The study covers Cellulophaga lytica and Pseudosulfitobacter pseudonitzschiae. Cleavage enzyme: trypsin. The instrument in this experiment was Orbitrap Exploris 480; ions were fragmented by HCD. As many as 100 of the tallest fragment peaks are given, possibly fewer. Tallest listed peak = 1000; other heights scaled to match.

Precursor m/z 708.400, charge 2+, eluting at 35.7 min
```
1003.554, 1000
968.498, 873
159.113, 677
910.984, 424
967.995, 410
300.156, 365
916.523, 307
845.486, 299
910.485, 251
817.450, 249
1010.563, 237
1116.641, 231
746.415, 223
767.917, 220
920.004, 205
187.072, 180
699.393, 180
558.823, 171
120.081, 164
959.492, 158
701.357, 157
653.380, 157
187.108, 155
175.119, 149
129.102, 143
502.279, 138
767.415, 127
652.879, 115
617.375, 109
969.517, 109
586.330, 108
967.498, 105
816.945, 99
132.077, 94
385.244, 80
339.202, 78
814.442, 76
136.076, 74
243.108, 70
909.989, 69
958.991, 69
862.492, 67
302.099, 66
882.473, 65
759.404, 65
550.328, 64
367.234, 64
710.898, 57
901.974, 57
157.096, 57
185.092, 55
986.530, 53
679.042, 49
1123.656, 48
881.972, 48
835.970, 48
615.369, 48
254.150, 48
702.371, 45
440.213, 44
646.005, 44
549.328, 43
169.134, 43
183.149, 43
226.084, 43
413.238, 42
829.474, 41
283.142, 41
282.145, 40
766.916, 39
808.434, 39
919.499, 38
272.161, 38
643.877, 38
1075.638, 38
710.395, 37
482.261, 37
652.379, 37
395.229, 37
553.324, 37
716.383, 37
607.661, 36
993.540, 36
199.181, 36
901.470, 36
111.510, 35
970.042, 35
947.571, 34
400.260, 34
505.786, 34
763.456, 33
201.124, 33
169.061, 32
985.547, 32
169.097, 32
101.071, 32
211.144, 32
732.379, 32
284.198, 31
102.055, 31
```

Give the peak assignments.
y1: 175.119
y5: 617.375
y6: 746.415
y7: 845.486
y8: 916.523
y9: 1003.554
y9++: 502.279
y10: 1116.641
y10++: 558.823
y11++: 615.369
y12++: 643.877
b2: 187.072
b3: 300.156
b4: 413.238
y9-H2O: 985.547
y9-NH3: 986.530
b2-H2O: 169.061
b3-H2O: 282.145
b4-H2O: 395.229
b5-H2O: 482.261
a1: 102.055
a3: 272.161
a4: 385.244
prec-H2O++: 699.393
internal-GLI: 284.198

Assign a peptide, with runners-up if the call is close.
EGLISAVENSLKR (99%)